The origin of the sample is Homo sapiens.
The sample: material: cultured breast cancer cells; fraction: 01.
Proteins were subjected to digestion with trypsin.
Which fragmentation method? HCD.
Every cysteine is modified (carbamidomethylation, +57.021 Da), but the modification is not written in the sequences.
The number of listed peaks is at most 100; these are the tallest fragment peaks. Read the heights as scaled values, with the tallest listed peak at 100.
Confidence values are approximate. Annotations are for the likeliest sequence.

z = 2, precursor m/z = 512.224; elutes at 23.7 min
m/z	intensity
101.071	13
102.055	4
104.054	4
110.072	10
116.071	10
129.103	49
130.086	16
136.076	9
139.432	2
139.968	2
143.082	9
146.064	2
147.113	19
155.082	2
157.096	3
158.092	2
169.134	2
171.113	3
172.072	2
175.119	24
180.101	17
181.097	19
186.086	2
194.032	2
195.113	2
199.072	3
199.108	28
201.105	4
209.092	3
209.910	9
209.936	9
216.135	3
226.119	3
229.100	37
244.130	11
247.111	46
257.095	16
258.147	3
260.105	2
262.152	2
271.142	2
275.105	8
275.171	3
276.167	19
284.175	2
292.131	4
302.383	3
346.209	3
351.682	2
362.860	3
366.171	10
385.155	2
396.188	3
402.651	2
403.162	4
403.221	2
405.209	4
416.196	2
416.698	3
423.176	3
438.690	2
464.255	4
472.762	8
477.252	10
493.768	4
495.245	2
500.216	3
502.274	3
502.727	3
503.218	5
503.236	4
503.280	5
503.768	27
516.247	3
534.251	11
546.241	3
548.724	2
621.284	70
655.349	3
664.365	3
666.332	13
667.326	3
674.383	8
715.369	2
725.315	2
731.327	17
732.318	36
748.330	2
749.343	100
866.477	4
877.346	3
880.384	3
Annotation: y1 +R 175.119, y2 +T 276.167, y3 +E 405.209, y4 +E 534.251, y5 +S 621.284, y6 +Q 749.343, y7 +M 880.384, b2 +(+42.01)-TM 275.105, b3 +Q 403.162, y1-NH3 158.092, y4-H2O 516.247, y6-H2O 731.327, y6-NH3 732.318, y6-H2O²⁺ 366.171, b2-H2O 257.095, b3-H2O 385.155, a1 116.071, a2 247.111, prec-H2O²⁺ 503.218, MQ internal 260.105, imm(Q) 101.071, imm(E) 102.055, imm(M) 104.054
Possible sequences:
* (+42.01)-TMQSEETR (confidence 99%)
Cleavages seen: 7 of 7
Source protein: Calcium/calmodulin-dependent protein kinase type II subunit delta (CAMK2D, Q13557)
Observed mass: 1022.433 Da
Order taken from the database: none